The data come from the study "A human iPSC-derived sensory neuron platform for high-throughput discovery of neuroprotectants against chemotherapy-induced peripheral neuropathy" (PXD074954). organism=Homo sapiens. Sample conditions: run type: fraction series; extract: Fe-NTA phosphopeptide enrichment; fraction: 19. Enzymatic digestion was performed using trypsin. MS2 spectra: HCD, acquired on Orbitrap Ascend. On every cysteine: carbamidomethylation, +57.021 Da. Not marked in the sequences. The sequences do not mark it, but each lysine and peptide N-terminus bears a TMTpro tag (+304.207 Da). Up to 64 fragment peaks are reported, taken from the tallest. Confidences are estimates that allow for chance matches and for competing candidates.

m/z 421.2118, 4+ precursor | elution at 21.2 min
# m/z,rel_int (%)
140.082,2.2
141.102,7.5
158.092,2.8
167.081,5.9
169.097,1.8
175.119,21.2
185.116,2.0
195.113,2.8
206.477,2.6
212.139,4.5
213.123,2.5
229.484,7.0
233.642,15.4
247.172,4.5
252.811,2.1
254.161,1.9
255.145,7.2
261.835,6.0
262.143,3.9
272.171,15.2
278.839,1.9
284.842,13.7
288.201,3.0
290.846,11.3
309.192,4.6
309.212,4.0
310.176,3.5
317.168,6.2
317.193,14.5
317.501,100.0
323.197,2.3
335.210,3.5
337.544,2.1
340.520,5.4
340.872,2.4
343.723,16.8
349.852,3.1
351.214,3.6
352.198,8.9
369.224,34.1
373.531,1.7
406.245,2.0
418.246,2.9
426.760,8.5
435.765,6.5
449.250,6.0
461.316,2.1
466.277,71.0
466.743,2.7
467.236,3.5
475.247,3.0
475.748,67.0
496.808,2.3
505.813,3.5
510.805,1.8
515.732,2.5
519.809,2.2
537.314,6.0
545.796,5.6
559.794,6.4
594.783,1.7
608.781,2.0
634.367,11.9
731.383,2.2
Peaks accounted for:
internal PA-CO 141.102
y1-NH3 158.092
internal PA 169.097
y1 175.119
y3²⁺ 185.116
internal PP 195.113
b2³⁺ 206.477
y4²⁺ 233.642
y2-H2O 254.161
y2-NH3 255.145
b3³⁺ 262.143
y2 272.171
b2²⁺ 309.212
b3-H3PO4²⁺ 343.723
y3-H2O 351.214
y3-NH3 352.198
y3 369.224
y4-NH3 449.250
b1 461.316
y4 466.277
b5-H3PO4²⁺ 475.748
b5-H2O²⁺ 515.732
y5 537.314
b7-H3PO4²⁺ 559.794
b7²⁺ 608.781
y6 634.367
Call: RRS[+79.9663]PS[+79.9663]PAPPPR, probability 99%
PTMs: phosphorylation on S3 and phosphorylation on S5; Elemental formula: C60[13C]7H115N21[15N]2O23P2; Calculated monoisotopic mass: 1680.8187 Da; Explained intensity: 55%; Cleavages seen: 9 of 10; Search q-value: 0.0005; Organism: Homo sapiens; Observed mass: 1680.818 Da